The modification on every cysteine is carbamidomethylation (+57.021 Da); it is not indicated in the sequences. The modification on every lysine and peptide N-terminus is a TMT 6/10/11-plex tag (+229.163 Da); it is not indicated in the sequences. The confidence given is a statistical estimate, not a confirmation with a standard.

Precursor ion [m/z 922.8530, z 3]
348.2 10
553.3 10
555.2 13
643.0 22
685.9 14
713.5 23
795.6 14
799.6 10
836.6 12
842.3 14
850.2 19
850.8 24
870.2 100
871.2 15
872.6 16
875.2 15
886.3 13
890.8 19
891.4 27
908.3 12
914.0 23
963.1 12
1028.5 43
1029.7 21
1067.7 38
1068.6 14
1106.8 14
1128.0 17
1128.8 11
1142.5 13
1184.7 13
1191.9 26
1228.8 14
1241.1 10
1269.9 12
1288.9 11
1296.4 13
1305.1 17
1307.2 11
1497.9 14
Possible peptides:
  GLLAEEADSLNKPGQTEAVPLR 99%
Monoisotopic mass: 2765.5329 Da | Error: +1.5 ppm | Source protein: Major facilitator superfamily transporter (PAPYR_2096, A0ABQ8UVX7) | Protein positions: 22-43 | Measured neutral mass: 2765.537 Da
Peak labels:
870.2 y14++
1028.5 b8
1067.7 y10
1191.9 b19++
850.8 b12++
713.5 b5
1128.0 y19++
1106.8 b17++
1228.8 b10
1068.6 y10 13C
1142.5 b18++
555.2 y5
963.1 y16++
1241.1 y21++

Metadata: Taxon: Paratrimastix pyriformis. The sample: material: cells; tmt channels: differential centrifugation subcellular fractions (LOPIT). Digest: trypsin. Data were collected with CID fragmentation on Orbitrap Fusion. Fragment masses are of low resolution, good to about 0.5 m/z.